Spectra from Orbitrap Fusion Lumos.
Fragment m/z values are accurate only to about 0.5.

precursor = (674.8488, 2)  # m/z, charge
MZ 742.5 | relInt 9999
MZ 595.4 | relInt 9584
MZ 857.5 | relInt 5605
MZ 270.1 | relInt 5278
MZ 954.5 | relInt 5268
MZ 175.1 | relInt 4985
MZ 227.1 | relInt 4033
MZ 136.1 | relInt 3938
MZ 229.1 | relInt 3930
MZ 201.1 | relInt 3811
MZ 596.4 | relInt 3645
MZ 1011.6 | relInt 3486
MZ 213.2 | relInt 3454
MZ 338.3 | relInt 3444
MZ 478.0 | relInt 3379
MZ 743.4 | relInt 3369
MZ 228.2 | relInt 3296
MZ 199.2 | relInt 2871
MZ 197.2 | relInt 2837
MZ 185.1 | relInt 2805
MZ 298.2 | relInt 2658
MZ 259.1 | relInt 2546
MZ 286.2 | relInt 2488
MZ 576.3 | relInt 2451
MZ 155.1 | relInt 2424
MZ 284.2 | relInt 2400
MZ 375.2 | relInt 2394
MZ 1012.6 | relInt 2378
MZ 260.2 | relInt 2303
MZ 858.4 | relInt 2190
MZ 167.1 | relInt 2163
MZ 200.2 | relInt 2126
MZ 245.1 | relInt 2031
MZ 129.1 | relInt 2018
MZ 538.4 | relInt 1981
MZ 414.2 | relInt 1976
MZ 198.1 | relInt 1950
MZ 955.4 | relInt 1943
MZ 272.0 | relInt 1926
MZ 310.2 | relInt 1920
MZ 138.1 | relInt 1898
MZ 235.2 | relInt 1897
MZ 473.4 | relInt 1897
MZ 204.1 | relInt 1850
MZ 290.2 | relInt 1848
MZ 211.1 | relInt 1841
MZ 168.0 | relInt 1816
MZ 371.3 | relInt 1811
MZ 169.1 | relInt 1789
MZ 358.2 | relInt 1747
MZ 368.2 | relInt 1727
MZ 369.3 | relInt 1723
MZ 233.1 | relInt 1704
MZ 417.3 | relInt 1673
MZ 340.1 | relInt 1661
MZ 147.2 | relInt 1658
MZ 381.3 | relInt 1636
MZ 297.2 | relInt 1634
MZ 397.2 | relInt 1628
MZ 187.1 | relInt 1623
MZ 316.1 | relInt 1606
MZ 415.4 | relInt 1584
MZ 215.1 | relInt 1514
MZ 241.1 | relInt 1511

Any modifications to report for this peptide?
Yes. Modification entry: cyclisation to pyroglutamate on the N-terminus.

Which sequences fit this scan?
[-17.0265]-QLLGPDFGYVTR [very high]

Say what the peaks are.
immonium Y 136.1; y1 175.1; a2 197.2; a3 310.2; b3 338.3; y3 375.2; y8^2 478.0; y4 538.4; y5 595.4; y5 iso1 596.4; y6 742.5; y6 iso1 743.4; y7 857.5; y7 iso1 858.4; y8 954.5; y8 iso1 955.4; y9 1011.6; y9 iso1 1012.6